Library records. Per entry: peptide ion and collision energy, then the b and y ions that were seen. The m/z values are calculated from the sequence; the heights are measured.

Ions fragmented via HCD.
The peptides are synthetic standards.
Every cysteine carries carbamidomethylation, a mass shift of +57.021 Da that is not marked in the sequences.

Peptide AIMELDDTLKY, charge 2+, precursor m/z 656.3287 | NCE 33
```
182.081 , 21.0 (y1)
185.128 , 89.0 (b2)
310.176 , 60.0 (y2)
316.169 , 14.0 (b3)
423.260 , 13.0 (y3)
434.227 , 1.0 (y7++)
524.308 , 16.0 (y4)
564.268 , 6.0 (y9++)
639.335 , 17.0 (y5)
754.362 , 37.0 (y6)
867.446 , 68.0 (y7)
889.397 , 2.0 (b8)
996.488 , 58.0 (y8)
1127.529 , 100.0 (y9)
1240.613 , 2.0 (y10)
```

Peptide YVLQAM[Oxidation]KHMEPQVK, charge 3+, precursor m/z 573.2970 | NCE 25
```
147.113 , 4.0 (y1)
263.139 , 24.0 (b2)
471.293 , 8.0 (y4)
607.805 , 12.0 (y10++)
671.834 , 16.0 (y11++)
728.376 , 100.0 (y12++)
777.910 , 8.0 (y13++)
786.389 , 4.0 (b13++)
```

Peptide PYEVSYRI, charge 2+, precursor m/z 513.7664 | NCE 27
```
132.102 , 3.0 (y1)
261.123 , 35.0 (b2)
288.203 , 2.0 (y2)
390.166 , 26.0 (b3)
448.219 , 6.0 (b7++)
451.266 , 6.0 (y3)
465.240 , 2.0 (y7++)
489.234 , 5.0 (b4)
538.298 , 29.0 (y4)
637.367 , 42.0 (y5)
766.409 , 100.0 (y6)
929.473 , 70.0 (y7)
```

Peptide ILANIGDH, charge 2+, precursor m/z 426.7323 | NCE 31
```
156.077 , 71.0 (y1)
227.175 , 37.0 (b2)
271.104 , 35.0 (y2)
328.125 , 73.0 (y3)
441.209 , 38.0 (y4)
555.252 , 20.0 (y5)
626.289 , 100.0 (y6)
739.373 , 29.0 (y7)
```

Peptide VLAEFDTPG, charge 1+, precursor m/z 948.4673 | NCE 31
```
173.092 , 100.0 (y2)
213.160 , 83.0 (b2)
274.140 , 26.0 (y3)
284.197 , 86.0 (b3)
413.239 , 62.0 (b4)
675.335 , 17.0 (b6)
776.383 , 21.0 (b7)
```